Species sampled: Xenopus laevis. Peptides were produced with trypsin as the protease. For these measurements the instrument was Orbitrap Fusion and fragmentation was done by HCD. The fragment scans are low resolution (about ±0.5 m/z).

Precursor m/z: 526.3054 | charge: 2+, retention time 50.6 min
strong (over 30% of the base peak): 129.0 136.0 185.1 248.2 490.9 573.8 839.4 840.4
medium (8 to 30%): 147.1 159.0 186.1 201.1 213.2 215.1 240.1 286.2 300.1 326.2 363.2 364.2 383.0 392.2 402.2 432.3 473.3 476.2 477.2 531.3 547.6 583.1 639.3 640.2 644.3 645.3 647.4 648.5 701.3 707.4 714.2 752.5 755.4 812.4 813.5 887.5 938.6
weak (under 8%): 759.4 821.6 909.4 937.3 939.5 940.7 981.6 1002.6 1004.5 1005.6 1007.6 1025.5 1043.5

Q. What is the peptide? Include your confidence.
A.
  LVSLYLDTK | secure

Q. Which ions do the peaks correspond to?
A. 185.1 [a2], 136.0 [immonium Y], 839.4 [y7], 129.0 [y1-H2O], 248.2 [y2], 213.2 [b2], 639.3 [y5], 147.1 [y1], 363.2 [y3], 476.2 [y4], 938.6 [y8], 887.5 [b8-H2O], 640.2 [y5 13C], 300.1 [b3], 752.5 [y6], 939.5 [y8 13C]

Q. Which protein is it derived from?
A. PCI domain-containing protein (XELAEV_18046070mg, A0A974BSZ1), residues 133 to 141.

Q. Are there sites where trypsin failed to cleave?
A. No site was missed.

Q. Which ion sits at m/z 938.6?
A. m/z 938.6 corresponds to y8, i.e. the last 8 residues (VSLYLDTK), charge 1+.